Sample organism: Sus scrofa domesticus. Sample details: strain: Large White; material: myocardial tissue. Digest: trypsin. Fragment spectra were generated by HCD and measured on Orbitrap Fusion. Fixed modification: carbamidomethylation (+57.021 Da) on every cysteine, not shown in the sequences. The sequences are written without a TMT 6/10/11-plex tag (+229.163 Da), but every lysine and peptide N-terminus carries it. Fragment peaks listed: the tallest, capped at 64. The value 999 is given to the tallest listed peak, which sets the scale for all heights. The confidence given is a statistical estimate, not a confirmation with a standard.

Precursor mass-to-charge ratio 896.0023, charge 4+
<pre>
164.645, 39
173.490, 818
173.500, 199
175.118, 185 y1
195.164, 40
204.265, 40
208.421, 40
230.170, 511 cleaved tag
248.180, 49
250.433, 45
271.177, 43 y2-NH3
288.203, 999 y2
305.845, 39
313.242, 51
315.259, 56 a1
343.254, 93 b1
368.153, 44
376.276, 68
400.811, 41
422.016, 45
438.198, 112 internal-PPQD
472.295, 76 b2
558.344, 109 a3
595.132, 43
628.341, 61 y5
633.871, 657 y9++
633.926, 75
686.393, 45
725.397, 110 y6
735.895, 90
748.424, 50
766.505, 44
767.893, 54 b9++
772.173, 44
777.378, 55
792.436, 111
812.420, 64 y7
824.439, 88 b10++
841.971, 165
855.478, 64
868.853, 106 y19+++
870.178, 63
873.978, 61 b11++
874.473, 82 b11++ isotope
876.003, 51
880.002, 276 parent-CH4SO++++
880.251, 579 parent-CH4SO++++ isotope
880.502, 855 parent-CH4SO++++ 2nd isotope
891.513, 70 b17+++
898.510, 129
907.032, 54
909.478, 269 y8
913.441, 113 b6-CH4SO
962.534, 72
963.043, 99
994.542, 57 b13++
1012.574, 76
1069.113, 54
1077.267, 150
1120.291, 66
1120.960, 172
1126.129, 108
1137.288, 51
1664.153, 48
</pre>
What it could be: {"IENM[+15.9949]EDKAELVLQVIDKPSPPQDIR": "high"}
PTMs: oxidation on M4 | Formula: C149[13C]12H269N36[15N]3O49S | Calculated monoisotopic mass: 3579.9791 Da | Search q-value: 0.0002 | Measured neutral mass: 3579.980 Da